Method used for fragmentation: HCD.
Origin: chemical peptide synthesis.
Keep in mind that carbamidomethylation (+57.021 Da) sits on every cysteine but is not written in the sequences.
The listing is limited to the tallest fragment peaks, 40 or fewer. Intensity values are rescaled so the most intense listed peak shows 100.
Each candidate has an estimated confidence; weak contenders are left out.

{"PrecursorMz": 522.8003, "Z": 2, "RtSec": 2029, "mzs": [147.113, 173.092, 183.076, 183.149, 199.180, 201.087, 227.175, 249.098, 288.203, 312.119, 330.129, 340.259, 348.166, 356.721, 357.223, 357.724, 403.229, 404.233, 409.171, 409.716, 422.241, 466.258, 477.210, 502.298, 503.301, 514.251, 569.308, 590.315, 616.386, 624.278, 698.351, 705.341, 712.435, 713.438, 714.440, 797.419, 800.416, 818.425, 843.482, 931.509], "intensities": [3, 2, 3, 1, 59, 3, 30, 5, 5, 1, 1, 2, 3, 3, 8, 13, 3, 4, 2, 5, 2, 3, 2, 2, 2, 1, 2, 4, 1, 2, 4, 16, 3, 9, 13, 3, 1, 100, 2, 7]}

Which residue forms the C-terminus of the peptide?
Lysine, K.

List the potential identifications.
1. LILDNDTIK (secure)

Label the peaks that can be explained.
y1: 147.113
a2: 199.180
b2: 227.175
b3: 340.259
y7++: 409.716
y8++: 466.258
y5: 590.315
y6: 705.341
y7-H2O: 800.416
y7: 818.425
y8: 931.509
Probable second peptide in the scan: EAEPLVDIR/2 at m/z 521.28, with b2 201.087, y2 288.203, b3 330.129, y3 403.229, y4 502.298, y6 712.435